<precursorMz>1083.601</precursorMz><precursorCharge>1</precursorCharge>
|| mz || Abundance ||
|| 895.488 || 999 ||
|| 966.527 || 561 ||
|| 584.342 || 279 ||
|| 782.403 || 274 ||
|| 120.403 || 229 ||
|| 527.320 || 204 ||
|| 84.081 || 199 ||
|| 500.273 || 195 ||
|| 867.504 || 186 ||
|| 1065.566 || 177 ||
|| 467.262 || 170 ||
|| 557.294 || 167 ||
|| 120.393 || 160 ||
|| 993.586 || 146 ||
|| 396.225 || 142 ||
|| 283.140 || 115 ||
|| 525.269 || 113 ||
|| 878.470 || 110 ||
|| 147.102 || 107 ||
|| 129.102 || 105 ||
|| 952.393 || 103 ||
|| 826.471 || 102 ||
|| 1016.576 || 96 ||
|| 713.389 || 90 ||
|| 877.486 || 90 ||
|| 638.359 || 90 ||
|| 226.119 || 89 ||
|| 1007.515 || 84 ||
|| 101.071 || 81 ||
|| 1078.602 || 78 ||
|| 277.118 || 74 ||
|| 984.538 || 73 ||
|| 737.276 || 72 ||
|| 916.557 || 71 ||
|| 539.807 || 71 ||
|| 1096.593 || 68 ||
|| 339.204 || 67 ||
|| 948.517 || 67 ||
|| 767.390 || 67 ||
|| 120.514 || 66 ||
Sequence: KELEGPQIAV
Estimated confidence: 99%
PTMs: none
Measured neutral mass: 1082.594 Da
Stretches of unproven order: K1-E2, P6-Q7
Ions assigned:
- Imm-K-NH3, 84.081
- Imm-Q, 101.071
- int(PQ), 226.119
- int(GPQ), 283.140
- int(PQI), 339.204
- int(GPQI), 396.225
- b4+, 500.273
- y5+, 527.320
- b5+, 557.294
- y6+, 584.342
- y7+, 713.389
- b7+, 782.403
- y8+, 826.471
- b8-H2O+, 877.486
- b8-NH3+, 878.470
- b8+, 895.488
- b9-H2O+, 948.517
- b9+, 966.527

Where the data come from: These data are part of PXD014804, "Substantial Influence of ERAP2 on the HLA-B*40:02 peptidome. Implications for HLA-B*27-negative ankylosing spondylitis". The analysed material came from Homo sapiens. Conditions of this sample: strain: HMy2.C1R transfected with HLA-B*40:02; material: B lymphoblastoid cells; extract: HLA class I-bound peptides (W6/32 immunoaffinity, acid elution). Take into account that no protease digestion was applied to these peptides. Fragmentation by HCD; spectra measured on Q Exactive.